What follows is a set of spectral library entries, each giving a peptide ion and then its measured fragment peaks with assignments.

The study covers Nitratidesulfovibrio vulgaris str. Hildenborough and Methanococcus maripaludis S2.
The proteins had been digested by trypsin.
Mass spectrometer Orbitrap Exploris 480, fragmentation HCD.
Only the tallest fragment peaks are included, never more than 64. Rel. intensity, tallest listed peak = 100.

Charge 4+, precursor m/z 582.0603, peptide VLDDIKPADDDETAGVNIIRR
129.103=32
175.120=3 [y1]
185.166=26 [a2]
201.124=2 [int. LD-CO]
213.161=8 [b2]
229.119=1 [int. LD]
231.062=2 [int. DD]
242.187=3 [int. IK]
316.154=1
328.187=1 [b3]
344.147=9 [int. LDD]
414.266=2 [y7^2+]
429.236=3
449.785=3 [y8^2+]
457.231=1 [int. LDDI]
500.308=7 [y9^2+]
547.947=5 [y15^3+]
555.827=1 [y10-H2O^2+]
564.831=7 [y10^2+]
584.644=1
584.973=2
590.645=9 [y16^3+]
622.343=7 [y11^2+]
628.341=2 [y17^3+]
666.682=4 [y18^3+]
679.858=7 [y12^2+]
699.021=2
705.026=21 [y19^3+]
736.721=1
737.375=4 [y13^2+]
742.721=14 [y20^3+]
772.891=6 [y14^2+]
810.503=1 [y7-NH3]
812.409=4 [y15-H2O^2+]
812.908=5 [y15-NH3^2+]
813.899=1
821.263=2
821.417=100 [y15^2+]
876.460=1 [y16-H2O^2+]
885.467=10 [y16^2+]
985.414=1
1467.703=1
How sure: 99%

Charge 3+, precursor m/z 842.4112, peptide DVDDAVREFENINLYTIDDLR
101.071=12
102.056=11 [immonium E]
104.053=12
120.081=15 [immonium F]
129.102=26
136.076=28 [immonium Y]
175.119=10 [y1]
187.108=48 [a2]
200.140=14 [int. NI-CO]
215.103=21 [b2]
217.138=14
218.151=11
228.135=21 [int. NI]
245.133=21
288.204=42 [y2]
403.231=13 [y3]
516.196=10 [b5]
518.259=18 [y4]
593.338=8
631.343=27 [y5]
645.784=16 [b11^2+]
646.299=9
662.410=8
702.326=16 [b12^2+]
702.840=9
706.415=11
732.390=83 [y6]
733.413=33
805.492=9
815.894=22 [b14^2+]
851.429=14
889.943=10
890.425=17
890.942=14
895.455=100 [y7]
900.408=10 [b8]
908.466=10
972.019=8
972.504=10
997.507=12
1003.506=25
1008.542=32 [y8]
1036.529=28
1047.473=15 [b9]
1076.462=13
1081.597=9
1093.065=11
1093.583=8
1116.578=11
1122.584=53 [y9]
1133.583=8
1142.589=11
1147.621=16
1148.043=12
1148.597=9
1156.074=14 [y19^2+]
1156.559=16
1176.514=26 [b10]
1193.084=9
1244.628=12
1290.562=56 [b11]
1292.610=9
1332.711=12
1403.646=12 [b12]
How sure: 99%

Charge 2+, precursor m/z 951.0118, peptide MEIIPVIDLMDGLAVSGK
101.071=3
104.053=4 [immonium M]
110.072=4
120.081=8
129.103=16 [y1-H2O]
136.076=8
143.118=3 [int. GL-CO]
147.113=5 [y1]
157.134=4
159.092=3
169.134=9 [int. PV-CO]
171.113=5 [int. GL]
175.120=4
197.129=13 [int. PV]
199.180=6
211.145=3 [int. IP]
213.159=3 [int. VI]
233.097=8 [a2]
243.134=4 [int. EI]
261.092=99 [b2]
261.128=3
284.198=6 [int. LAV]
291.168=7 [y3]
300.156=3
310.213=6 [int. IPV]
374.176=100 [b3]
383.265=3
390.235=3 [y4]
425.241=8 [int. PVID]
459.265=8 [a4]
461.270=6 [y5]
471.226=4
487.264=7 [b4]
631.381=15 [y7]
707.886=16 [y14^2+]
736.821=3
746.414=9 [y8]
764.423=4 [y15^2+]
764.926=4 [y15^2+ 13C]
784.397=4
834.433=6
844.926=6
877.446=9 [y9]
923.587=4
927.492=3
954.512=6
955.493=3
990.533=8 [y10]
1002.524=3
1010.499=3
1019.514=4
1025.545=8
1026.533=6
1089.582=4
1105.571=17 [y11]
1124.599=4
1125.600=5
1180.592=4
1189.089=3
1201.625=3 [y12-NH3]
1218.639=15 [y12]
1317.698=5 [y13]
1414.771=72 [y14]
1416.755=19
How sure: 99%

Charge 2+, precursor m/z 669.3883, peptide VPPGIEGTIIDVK
110.072=7
120.081=15
129.103=26 [y1-H2O]
130.087=4 [y1-NH3]
136.076=10
143.118=16
147.113=10 [y1]
153.103=4
157.134=8
169.134=30 [a2]
171.113=31
175.120=14
185.129=6
197.129=21 [b2]
201.105=6
201.127=6
229.124=7
246.182=19 [y2]
272.161=10 [int. GTI]
342.204=9 [int. IID]
345.226=4
397.213=4 [int. PGIE]
419.720=4
485.233=8
524.760=3
525.253=10
533.766=82
539.312=7
571.329=16 [y11^2+]
575.283=7
584.290=32
610.346=3
619.855=100 [y12^2+]
624.845=5
643.320=5
647.371=5
652.364=4
660.379=8 [prec-H2O^2+]
667.364=13
717.787=5
745.452=6 [y7]
765.427=3
773.824=4
774.333=6
781.416=11
838.431=32
860.354=9
874.497=7 [y8]
878.499=4
880.488=5
896.476=11
897.512=17
910.385=5
910.881=19
911.371=8
946.395=9
969.472=18
993.529=21
1044.597=6 [y10]
1066.526=62
1092.597=5 [b11]
1123.629=3
1141.651=64 [y11]
1167.575=8
How sure: 99%